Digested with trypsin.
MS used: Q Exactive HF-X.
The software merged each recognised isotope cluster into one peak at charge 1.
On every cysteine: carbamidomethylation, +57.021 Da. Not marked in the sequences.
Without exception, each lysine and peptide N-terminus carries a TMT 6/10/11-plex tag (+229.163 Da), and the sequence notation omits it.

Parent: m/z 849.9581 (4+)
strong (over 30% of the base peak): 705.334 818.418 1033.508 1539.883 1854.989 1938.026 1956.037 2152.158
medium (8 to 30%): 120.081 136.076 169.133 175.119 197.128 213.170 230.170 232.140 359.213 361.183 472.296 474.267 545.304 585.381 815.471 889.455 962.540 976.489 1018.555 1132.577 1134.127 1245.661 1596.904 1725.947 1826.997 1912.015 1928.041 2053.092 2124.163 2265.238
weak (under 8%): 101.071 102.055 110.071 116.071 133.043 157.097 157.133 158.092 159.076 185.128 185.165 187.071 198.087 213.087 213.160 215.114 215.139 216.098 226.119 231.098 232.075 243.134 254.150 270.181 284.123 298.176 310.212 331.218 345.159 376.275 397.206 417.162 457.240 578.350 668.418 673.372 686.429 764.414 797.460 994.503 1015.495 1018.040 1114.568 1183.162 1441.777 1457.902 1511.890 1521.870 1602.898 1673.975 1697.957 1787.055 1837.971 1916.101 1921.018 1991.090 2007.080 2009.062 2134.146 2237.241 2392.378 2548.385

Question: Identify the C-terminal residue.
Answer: Arginine, written R.

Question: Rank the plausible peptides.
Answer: ELLTEFGYKGEETPVIVGSALCALEGR (prob. 0.99)

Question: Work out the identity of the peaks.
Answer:
mz,ion
102.055,imm(E)
120.081,imm(F)
133.043,imm(C(cam))
136.076,imm(Y)
157.097,VG internal
157.133,AL-28 internal
158.092,y1-17
159.076,SA internal
169.133,PV-28 internal
175.119,y1
185.128,AL internal
185.165,VI-28 internal
187.071,GE internal
197.128,PV internal
198.087,GSA-18 internal
213.087,TE-18 internal
213.160,VI internal
215.114,y2-17
215.139,LT internal
216.098,GSA internal
230.170,intact tag
231.098,TE internal
232.075,CA internal
232.140,y2
243.134,LE internal
270.181,IVG internal
298.176,TPV internal
310.212,PVI internal
331.218,a1
345.159,ALC internal
359.213,b1
361.183,y3
417.162,GEET internal
457.240,y4-17
472.296,b2
474.267,y4
545.304,y5
578.350,GYK internal
585.381,b3
668.418,b4-18
673.372,KGEE internal
686.429,b4
705.334,y6
797.460,b5-18
815.471,b5
818.418,y7
889.455,y8
962.540,b6
976.489,y9
1015.495,y10-18
1018.040,b14-18(2+)
1033.508,y10
1114.568,y11-18
1132.577,y11
1245.661,y12
1441.777,y14
1511.890,a9
1521.870,b9-18
1539.883,b9
1596.904,b10
1697.957,a11
1725.947,b11
1826.997,a12
1837.971,b12-17
1854.989,b12
1928.041,a13
1938.026,b13-18
1956.037,b13
2053.092,b14
2124.163,a15
2134.146,b15-18
2152.158,b15
2237.241,a16
2265.238,b16

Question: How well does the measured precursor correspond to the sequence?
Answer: Error in ppm: -0.6 (calculated m/z 849.9586).

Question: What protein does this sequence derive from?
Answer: Elongation factor Tu, mitochondrial (TUFM, P49411), residues 204 to 230.

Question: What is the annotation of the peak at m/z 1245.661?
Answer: Identity of m/z 1245.661: y12 - the last 12 residues (IVGSALCALEGR), charge 1+.